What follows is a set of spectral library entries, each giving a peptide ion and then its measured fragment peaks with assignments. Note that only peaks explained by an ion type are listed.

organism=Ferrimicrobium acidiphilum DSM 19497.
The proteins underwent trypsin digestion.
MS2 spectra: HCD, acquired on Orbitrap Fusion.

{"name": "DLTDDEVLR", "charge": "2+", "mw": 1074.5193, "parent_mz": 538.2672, "ms2": [[175.12, 5, "y1"], [201.12, 69, "a2"], [217.08, 5, "TD internal"], [229.12, 26, "b2"], [288.21, 4, "y2"], [330.16, 4, "b3"], [387.27, 5, "y3"], [415.21, 5, "y7-H2O^2"], [424.21, 5, "y7^2"], [516.31, 7, "y4"], [529.26, 23, "precursor-H2O^2"], [631.34, 27, "y5"], [746.37, 47, "y6"], [847.42, 100, "y7"]]}
Estimated probability: 99%

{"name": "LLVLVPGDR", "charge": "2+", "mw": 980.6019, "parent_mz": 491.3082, "ms2": [[175.12, 7, "y1"], [185.16, 8, "LV-CO internal"], [199.18, 50, "a2"], [213.16, 17, "LV internal"], [222.61, 3, "y4^2"], [227.18, 57, "b2"], [272.15, 3, "y5^2"], [312.23, 6, "VLV internal"], [326.24, 31, "b3"], [411.33, 4, "a4"], [425.31, 7, "LVLV internal"], [427.19, 6, "y4-NH3"], [439.33, 9, "b4"], [444.22, 79, "y4"], [543.29, 40, "y5"], [656.37, 78, "y6"], [755.44, 100, "y7"], [868.52, 6, "y8"]]}
Estimated probability: 99%

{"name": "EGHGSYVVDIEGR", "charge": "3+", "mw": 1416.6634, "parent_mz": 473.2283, "ms2": [[136.07, 5, "imm(Y)"], [158.09, 2, "y1-NH3"], [175.12, 5, "y1"], [187.11, 2, "VD-CO internal"], [215.10, 5, "VD internal"], [232.14, 17, "y2"], [237.64, 2, "y4^2"], [324.13, 2, "b3"], [361.18, 28, "y3"], [381.15, 3, "b4"], [450.17, 4, "b5-H2O"], [468.18, 5, "b5"], [571.28, 3, "y5-H2O"], [589.29, 100, "y5"], [603.25, 8, "a6"], [613.24, 19, "b6-H2O"], [631.25, 42, "b6"], [670.35, 2, "y6-H2O"], [688.36, 41, "y6"], [702.32, 9, "a7"], [712.31, 14, "b7-H2O"], [730.32, 65, "b7"], [829.38, 4, "b8"], [926.39, 3, "b9-H2O"], [944.41, 11, "b9"]]}
Estimated probability: 99%